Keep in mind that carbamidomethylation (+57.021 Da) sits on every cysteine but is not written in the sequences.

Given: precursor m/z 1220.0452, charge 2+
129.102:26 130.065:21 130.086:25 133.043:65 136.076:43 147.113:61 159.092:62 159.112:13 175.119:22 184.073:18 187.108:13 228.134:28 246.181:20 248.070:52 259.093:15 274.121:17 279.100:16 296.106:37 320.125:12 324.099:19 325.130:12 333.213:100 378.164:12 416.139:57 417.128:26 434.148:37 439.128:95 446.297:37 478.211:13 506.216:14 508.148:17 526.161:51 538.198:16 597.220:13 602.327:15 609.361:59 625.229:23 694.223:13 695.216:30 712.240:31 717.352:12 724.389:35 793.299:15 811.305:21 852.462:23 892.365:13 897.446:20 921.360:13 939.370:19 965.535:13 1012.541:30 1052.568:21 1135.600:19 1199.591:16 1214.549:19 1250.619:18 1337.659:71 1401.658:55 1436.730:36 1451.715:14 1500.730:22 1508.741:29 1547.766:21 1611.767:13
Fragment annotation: 147.113 y1, 246.181 y2, 333.213 y3, 446.297 y4, 609.361 y5, 724.389 y6, 965.535 y8, 1052.568 y9, 1199.591 y10, 1401.658 y12, 1500.730 y13, 274.121 b2, 434.148 b3, 597.220 b4, 712.240 b5, 811.305 b6, 939.370 b7, 129.102 y1-H2O, 130.086 y1-NH3, 1135.600 y10-CH4SO, 1337.659 y12-CH4SO, 1436.730 y13-CH4SO, 1611.767 y14-NH3, 416.139 b3-H2O, 694.223 b5-H2O, 793.299 b6-H2O, 921.360 b7-H2O, 159.112 internal-VS-CO, 187.108 internal-VS, 228.134 internal-VQ, 248.070 internal-SC, 279.100 internal-YD, 296.106 internal-CY-CO, 324.099 internal-CY, 378.164 internal-YDV, 439.128 internal-CYD, 526.161 internal-SCYD, 538.198 internal-CYDV, 133.043 C(cam) immonium, 136.076 Y immonium, 159.092 W immonium
Top candidate: WSCYDVQVSDM(ox)SLQDYISVK
Chance of being right: 99%
Competing matches: none in contention
PTMs: oxidation on M11 | Theoretical neutral mass: 2438.0770 Da | Explained intensity: 76% | Backbone bonds with an ion: 16 of 19 | Observed mass: 2438.076 Da | Order taken from the database: W1-S2, S9-D10, L13-Q14

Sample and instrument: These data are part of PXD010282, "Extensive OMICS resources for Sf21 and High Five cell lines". Organisms in this study: Spodoptera frugiperda and Trichoplusia ni. Sample details: strain: Sf21; material: cells; extract: tryptic peptides, high pH reversed-phase prefractionated; method: MaxQuant Andromeda peak list, HCD FTMS. The digestion used trypsin. Peaks come from MaxQuant's processed lists, in which most multiply charged fragments are given as 1+.